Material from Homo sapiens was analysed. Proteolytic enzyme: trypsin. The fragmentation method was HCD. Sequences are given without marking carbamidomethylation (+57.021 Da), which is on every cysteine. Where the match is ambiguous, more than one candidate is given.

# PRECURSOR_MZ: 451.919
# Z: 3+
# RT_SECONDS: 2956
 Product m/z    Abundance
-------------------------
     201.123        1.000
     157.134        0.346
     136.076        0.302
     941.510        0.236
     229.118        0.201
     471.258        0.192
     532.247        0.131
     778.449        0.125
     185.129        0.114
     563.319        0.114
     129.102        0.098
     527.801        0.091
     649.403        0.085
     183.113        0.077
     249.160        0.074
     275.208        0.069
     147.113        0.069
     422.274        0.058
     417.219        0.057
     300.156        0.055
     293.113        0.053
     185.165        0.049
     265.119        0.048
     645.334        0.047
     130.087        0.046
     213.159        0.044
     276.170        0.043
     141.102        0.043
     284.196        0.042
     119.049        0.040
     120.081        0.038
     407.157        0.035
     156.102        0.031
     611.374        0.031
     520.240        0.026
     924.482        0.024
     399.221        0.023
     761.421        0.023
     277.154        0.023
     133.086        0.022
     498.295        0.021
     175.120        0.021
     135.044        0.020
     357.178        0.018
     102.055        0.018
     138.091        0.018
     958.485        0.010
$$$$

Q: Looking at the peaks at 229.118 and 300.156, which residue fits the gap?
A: Here the gap is 71.038, a match for alanine (A) with its residue mass of 71.037.

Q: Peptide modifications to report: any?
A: No, none to report.

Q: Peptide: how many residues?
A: It contains 11 residues.

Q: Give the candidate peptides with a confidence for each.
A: DLALYENLFKK 0.99

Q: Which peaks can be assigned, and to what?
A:
102.055,imm E
120.081,imm F
129.102,y1-H2O
130.087,y1-NH3
136.076,imm Y
147.113,y1
157.134,internal LA-CO
185.129,internal LA
201.123,a2
229.118,b2
249.160,internal LY-CO
265.119,internal YE-CO
275.208,y2
276.170,internal FK
277.154,internal LY
293.113,internal YE
300.156,b3
357.178,internal ENL
407.157,internal YEN
422.274,y3
471.258,y7^2
520.240,internal LYEN
527.801,y8^2
563.319,y9^2
649.403,y5
761.421,y6-NH3
778.449,y6
924.482,y7-NH3
941.510,y7

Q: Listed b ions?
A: b2 and b3.

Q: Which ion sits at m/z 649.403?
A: The peak at m/z 649.403 comes from y5, that is, the last 5 residues (NLFKK), charge 1+.

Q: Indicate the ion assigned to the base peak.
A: The identity of the m/z 201.123 peak is a2: the first 2 residues (DL), charge 1+, minus CO.

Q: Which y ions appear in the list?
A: y1, y2, y3, y5, y6, y7, y8 and y9.